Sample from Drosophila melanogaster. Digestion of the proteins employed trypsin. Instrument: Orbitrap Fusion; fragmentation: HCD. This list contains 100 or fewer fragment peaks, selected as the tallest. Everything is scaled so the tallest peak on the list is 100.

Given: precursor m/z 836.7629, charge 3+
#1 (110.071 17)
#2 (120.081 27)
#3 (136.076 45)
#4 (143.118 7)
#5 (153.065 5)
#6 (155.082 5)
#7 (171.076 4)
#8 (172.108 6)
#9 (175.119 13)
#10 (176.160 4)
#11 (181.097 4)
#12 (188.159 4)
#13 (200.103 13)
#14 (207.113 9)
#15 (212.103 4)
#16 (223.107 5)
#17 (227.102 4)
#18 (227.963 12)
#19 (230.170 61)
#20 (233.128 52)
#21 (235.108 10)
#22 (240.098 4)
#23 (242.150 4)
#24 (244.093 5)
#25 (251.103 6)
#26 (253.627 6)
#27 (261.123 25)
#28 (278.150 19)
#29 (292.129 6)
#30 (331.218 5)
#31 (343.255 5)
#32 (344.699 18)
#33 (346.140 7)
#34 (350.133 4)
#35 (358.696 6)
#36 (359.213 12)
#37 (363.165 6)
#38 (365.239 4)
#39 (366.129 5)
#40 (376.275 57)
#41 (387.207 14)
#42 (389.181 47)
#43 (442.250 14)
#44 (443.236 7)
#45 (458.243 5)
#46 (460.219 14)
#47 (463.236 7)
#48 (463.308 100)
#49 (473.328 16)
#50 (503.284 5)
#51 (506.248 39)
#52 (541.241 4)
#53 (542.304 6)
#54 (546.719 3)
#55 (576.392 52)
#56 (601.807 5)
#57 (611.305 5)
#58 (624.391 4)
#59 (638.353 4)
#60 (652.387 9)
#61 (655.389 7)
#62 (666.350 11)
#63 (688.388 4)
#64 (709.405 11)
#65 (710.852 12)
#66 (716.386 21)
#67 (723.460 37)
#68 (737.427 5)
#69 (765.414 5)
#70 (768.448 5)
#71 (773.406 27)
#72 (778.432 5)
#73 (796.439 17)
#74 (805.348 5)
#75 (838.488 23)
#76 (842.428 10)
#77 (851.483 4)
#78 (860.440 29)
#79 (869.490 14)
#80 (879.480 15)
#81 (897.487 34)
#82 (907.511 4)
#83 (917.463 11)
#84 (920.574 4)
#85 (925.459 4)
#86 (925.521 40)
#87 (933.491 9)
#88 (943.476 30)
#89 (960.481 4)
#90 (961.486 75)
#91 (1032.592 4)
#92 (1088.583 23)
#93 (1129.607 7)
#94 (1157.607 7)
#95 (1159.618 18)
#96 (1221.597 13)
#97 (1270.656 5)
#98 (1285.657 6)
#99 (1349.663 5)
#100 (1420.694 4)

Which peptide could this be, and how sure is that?
1) [TMT6plex]-EM[Oxidation]PLGSTPYQAYSDFLSK[TMT6plex] [confident]

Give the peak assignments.
y2 = 463.308, b7 = 961.486, tag ion = 230.170, y1 = 376.275, internal PY-CO = 233.128, y3 = 576.392, internal PYQ = 389.181, immonium Y = 136.076, y6 = 925.521, b2 = 506.248, y4 = 723.460, b7-CH4SO = 897.487, b7-H2O = 943.476, b6 = 860.440, b5 = 773.406, immonium F = 120.081, internal PY = 261.123, y7 = 1088.583, y5 = 838.488, b4 = 716.386, y8 = 1159.618, b6-CH4SO = 796.439, b2-CH4SO = 442.250, internal PYQA = 460.219, internal QA = 200.103, b9 = 1221.597, b1 = 359.213, b5-CH4SO = 709.405, b6-H2O = 842.428, internal AY = 235.108, internal AY-CO = 207.113, a7 = 933.491, b4-CH4SO = 652.387, b9-CH4SO = 1157.607, internal YQ = 292.129, internal YS = 251.103, b10-CH4SO = 1285.657, internal QA-CO = 172.108, internal YQA = 363.165, internal YSD = 366.129, a1 = 331.218, internal YS-CO = 223.107, b10 = 1349.663, y9-NH3 = 1270.656, internal SDF = 350.133, a4 = 688.388, b11 = 1420.694, y6-H2O = 907.511

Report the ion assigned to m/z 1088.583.
The identity of the m/z 1088.583 peak is y7: the last 7 residues (YSDFLSK), charge 1+.

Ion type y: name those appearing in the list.
y1, y2, y3, y4, y5, y6, y7 and y8.